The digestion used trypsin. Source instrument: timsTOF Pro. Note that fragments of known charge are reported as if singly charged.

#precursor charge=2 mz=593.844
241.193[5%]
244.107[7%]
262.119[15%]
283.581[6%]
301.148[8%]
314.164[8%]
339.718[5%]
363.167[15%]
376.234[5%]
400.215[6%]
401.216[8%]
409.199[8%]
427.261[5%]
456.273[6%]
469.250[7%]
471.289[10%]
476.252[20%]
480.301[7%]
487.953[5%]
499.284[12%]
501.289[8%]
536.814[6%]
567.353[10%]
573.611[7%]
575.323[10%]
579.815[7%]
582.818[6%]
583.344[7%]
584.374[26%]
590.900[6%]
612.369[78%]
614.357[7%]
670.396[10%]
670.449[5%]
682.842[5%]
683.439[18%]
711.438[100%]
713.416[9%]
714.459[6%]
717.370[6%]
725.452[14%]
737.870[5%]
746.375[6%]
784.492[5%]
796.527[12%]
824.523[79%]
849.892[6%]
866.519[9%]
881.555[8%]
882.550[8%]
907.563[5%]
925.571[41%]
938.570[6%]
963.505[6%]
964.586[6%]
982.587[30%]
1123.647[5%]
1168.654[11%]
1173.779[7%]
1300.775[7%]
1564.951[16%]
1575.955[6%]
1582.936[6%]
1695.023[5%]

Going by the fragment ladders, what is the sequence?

The neutral mass of the precursor (m/z 593.844, 2+) is 1185.673 Da.

y series, reading in from the C-terminus, initial value water plus a proton (19.018):
y2 262.119: +243.101 = a gap (could be D + Q, or E + N, or G + W, in either order)
y3 363.167: +101.048 = T
y4 476.252: +113.085 = L/I
y5 575.323: +99.071 = V
Subtract the last y ion from the whole peptide (MH+): 611.36 = an unresolved gap

b fragments, read from the N-terminus, starting with one proton (1.007):
b? 301.148: +300.141 = a gap (could be H + Y, or N + W, in either order)
b? 400.215: +99.067 = V
b? 499.284: +99.069 = V
b? 612.369: +113.085 = L/I
b? 711.438: +99.069 = V
b? 824.523: +113.085 = L/I
b? 925.571: +101.048 = T
b? 982.587: +57.016 = G
From the end of the b ladder to the whole peptide (MH+, less water): 186.08 = W

So far the sequence reads (300.141 Da)VVLVLTGW, with masses in place of the unread parts. I and L are not distinguished.

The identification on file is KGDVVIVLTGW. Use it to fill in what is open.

Gap 300.141 -> KGD (300.143)
Calculated mass 1185.676 Da; observed 1185.673 Da.

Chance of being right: 99%
Ion assignments: b7 at 711.438, b8 at 824.523, b6 at 612.369, b9 at 925.571, b10 at 982.587, a6 at 584.374, y4 at 476.252, a7 at 683.439, y3 at 363.167, y2 at 262.119, b5 at 499.284, a8 at 796.527, y6-18 at 670.396, y5 at 575.323, a5 at 471.289, b3 at 301.148, y2-18 at 244.107, b4 at 400.215, b10-18 at 964.586, b9-18 at 907.563